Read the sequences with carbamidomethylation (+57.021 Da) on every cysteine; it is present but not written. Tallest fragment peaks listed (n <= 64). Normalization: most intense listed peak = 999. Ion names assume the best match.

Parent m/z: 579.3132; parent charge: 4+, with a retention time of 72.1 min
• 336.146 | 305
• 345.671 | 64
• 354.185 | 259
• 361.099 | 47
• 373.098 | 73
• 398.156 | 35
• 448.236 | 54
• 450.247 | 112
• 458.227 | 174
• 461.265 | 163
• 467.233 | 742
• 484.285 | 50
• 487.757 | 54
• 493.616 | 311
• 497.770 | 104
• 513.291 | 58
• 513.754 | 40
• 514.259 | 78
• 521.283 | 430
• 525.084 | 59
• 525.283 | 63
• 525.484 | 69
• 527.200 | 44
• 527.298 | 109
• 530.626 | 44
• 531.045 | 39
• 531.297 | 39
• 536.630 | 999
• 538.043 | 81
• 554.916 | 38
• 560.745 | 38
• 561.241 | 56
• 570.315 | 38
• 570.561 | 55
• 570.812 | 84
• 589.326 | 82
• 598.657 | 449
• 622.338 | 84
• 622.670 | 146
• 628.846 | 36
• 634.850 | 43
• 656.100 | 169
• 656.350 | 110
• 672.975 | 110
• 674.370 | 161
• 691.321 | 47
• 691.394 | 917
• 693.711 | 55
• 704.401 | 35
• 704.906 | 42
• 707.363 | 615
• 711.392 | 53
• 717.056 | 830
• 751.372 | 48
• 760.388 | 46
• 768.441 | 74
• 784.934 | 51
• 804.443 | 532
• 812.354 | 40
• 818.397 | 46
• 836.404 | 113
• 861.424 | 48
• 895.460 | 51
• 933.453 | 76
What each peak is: 345.671 -> y6-NH3++, 354.185 -> y6++, 450.247 -> y4, 458.227 -> y8-H2O++, 461.265 -> b12+++, 467.233 -> y8++, 493.616 -> b13+++, 521.283 -> y5, 536.630 -> b14+++, 598.657 -> b15+++, 622.338 -> b16+++, 622.670 -> b16+++ isotope, 634.850 -> b11++, 674.370 -> b17+++, 691.394 -> b12++, 707.363 -> y6, 717.056 -> b19+++, 804.443 -> b14++, 818.397 -> y7-H2O, 836.404 -> y7, 933.453 -> y8
Candidate sequences:
- ADNEKLRKIAELPEWARGAF (very likely, 90%)
PTMs: none; Formula: C104H164N30O30; Error: +0.3 ppm; Share of listed intensity explained: 72%; Protein match: Uncharacterized protein (CHLRE_17g744147v5, A0A2K3CS00); Species: Chlamydomonas reinhardtii; Neutral mass: 2313.224 Da; Residues the ladder does not order: A1-E11, G18-A19

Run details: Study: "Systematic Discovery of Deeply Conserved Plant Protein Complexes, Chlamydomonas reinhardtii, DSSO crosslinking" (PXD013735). This sample is of Chlamydomonas reinhardtii origin. Recorded for this sample: run type: fraction series; strain: UTEX 90; material: whole-cell native extract; treatment: DSSO crosslinking (0.5 mM, 1 hour); extract: size exclusion chromatography fraction of native extract; fraction: SEC fraction 14. The sample was digested using chymotrypsin. MS2 spectra: CID, acquired on Orbitrap Fusion Lumos.